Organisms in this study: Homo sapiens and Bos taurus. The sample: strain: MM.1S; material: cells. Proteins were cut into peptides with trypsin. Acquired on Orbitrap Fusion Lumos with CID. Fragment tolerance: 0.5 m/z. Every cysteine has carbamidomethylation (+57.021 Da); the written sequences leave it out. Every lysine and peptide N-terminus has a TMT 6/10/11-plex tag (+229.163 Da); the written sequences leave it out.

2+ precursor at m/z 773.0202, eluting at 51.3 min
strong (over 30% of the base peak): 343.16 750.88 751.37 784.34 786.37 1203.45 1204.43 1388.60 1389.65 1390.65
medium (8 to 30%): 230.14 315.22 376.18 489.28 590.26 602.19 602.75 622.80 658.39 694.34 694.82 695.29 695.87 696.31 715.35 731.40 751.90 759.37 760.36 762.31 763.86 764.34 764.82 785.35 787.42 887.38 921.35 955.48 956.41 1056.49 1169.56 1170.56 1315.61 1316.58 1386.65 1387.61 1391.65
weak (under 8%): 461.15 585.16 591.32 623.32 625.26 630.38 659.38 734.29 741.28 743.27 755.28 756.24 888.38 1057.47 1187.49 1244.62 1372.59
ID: AKTPVTLK
Certainty: firm
Runners-up: none in contention
Calculated monoisotopic mass: 1544.0270 Da
Mass error: -0.7 ppm
Residues whose order the peaks leave open: P4-V5
Fragment ions: 376.18 y1+; 489.28 y2+; 585.16 b7++; 590.26 y3+; 591.32 y3+ isotope; 622.80 y7++; 630.38 a2+; 658.39 b2+; 659.38 b2+ isotope; 731.40 a3+; 741.28 b3-H2O+; 759.37 b3+; 760.36 b3+ isotope; 763.86 precursor-H2O++; 786.37 y5+; 787.42 y5+ isotope; 887.38 y6+; 888.38 y6+ isotope; 955.48 b5+; 956.41 b5+ isotope; 1056.49 b6+; 1057.47 b6+ isotope; 1169.56 b7+; 1170.56 b7+ isotope; 1244.62 y7+